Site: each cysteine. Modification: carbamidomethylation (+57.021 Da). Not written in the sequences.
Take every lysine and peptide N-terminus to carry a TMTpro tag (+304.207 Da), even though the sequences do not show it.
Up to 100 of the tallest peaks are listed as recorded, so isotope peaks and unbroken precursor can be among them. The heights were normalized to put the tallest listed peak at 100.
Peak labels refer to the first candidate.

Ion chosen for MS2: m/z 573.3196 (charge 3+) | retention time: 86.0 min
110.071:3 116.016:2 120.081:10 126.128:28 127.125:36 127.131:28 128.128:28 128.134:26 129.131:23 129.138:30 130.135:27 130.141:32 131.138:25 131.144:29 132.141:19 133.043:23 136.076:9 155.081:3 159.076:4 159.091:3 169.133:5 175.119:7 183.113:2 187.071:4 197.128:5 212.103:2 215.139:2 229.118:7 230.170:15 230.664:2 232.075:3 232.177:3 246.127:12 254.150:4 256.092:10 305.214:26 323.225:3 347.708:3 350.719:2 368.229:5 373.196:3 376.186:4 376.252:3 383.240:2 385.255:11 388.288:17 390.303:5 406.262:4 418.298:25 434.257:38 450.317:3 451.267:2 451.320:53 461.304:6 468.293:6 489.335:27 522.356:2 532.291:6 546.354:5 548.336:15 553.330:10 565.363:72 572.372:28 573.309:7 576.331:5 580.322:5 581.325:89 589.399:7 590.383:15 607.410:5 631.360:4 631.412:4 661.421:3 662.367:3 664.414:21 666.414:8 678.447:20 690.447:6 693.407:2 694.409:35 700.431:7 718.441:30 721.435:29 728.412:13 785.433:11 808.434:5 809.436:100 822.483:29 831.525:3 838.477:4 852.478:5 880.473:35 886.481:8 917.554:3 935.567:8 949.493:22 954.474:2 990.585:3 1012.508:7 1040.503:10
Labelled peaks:
ion	m/z
y1	451.320
y2	565.363
y3	678.447
y4	838.477
b1	434.257
b2	581.325
b3	694.409
b4	809.436
b5	880.473
b6	1040.503
y2-NH3	548.336
y3-NH3	661.421
a1	406.262
a2	553.330
a3	666.414
a5	852.478
a6	1012.508
internal DA-CO	159.076
internal DA	187.071
internal ID	229.118
internal AC	232.075
internal FID	376.186
imm. F	120.081
imm. C(cam)	133.043
cleaved tag	305.214
tag reporter	126.128
tag reporter	127.125
tag reporter	127.131
tag reporter	128.128
tag reporter	128.134
tag reporter	129.131
tag reporter	129.138
tag reporter	130.135
tag reporter	130.141
tag reporter	131.138
tag reporter	131.144
tag reporter	132.141
Sequence: EFIDACLNK [very high]
Mods: only the fixed ones | Chemical formula: C64[13C]14H126N14[15N]4O22S | Precursor error: +0.2 ppm | Explained intensity: 64% | Cleavages seen: 8 of 8 | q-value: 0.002 | Taxon: Mus musculus | Order not shown by the fragments: none

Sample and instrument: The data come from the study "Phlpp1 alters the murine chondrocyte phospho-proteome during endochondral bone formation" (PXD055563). The specimen is from Mus musculus. Recorded for this sample: material: chondrocytes; extract: total protein (unenriched); fraction: 05. Digested with trypsin. Run on Orbitrap Fusion Lumos.